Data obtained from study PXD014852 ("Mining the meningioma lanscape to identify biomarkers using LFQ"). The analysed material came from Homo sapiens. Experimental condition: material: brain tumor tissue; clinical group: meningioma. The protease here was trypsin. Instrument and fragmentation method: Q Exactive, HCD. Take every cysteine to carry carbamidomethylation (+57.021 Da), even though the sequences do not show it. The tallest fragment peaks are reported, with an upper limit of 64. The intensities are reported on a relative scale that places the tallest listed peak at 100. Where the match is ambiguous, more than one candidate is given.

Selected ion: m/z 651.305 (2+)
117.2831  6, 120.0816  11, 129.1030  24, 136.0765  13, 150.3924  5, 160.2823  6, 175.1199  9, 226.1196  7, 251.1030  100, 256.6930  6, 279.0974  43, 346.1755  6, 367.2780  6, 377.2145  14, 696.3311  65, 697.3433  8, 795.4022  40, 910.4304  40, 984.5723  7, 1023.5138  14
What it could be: {"DYLDVGFDTTR": 0.99}
Mods: none; Share of listed intensity explained: 81%; Bonds covered: 6 of 10; Protein's organism: Homo sapiens; Observed mass: 1300.595 Da; Order not shown by the fragments: D1-Y2, G6-D8
Ion assignments:
a2	251.1030
y6	696.3311
b2	279.0974
y7	795.4022
y8	910.4304
y3	377.2145
y9	1023.5138
imm(Y)	136.0765
imm(F)	120.0816
y1	175.1199